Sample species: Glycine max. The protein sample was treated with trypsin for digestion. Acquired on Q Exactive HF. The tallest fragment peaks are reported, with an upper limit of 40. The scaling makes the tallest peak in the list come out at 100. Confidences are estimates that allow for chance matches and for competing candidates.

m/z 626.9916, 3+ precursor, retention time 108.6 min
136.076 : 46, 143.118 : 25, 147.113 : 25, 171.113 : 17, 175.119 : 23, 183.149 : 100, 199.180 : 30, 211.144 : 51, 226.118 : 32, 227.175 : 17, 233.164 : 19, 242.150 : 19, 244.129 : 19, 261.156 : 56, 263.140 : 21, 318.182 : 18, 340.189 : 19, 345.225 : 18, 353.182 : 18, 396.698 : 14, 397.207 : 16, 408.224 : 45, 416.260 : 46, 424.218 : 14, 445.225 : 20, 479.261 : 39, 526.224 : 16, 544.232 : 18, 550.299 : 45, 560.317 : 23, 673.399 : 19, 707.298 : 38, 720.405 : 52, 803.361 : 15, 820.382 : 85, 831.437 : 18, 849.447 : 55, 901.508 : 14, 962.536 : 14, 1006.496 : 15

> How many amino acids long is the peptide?
Length: 17 residues.

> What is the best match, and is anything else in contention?
  GDNKEYLPIEGLAAFNK: firm

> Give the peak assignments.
{"imm Y": 136.076, "int GL-CO": 143.118, "y1": 147.113, "int GL": 171.113, "int LP-CO": 183.149, "int LP": 211.144, "int GLA": 242.150, "y2-NH3": 244.129, "y2": 261.156, "int PIE": 340.189, "int PIEG": 397.207, "y3": 408.224, "y4": 479.261, "b5-H2O": 526.224, "b5": 544.232, "y5": 550.299, "b6": 707.298, "y7": 720.405, "b7-NH3": 803.361, "b7": 820.382, "y8-H2O": 831.437, "y8": 849.447, "y9": 962.536}

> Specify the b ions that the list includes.
b5, b6 and b7.

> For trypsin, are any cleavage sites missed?
Total missed: 1 (after K4).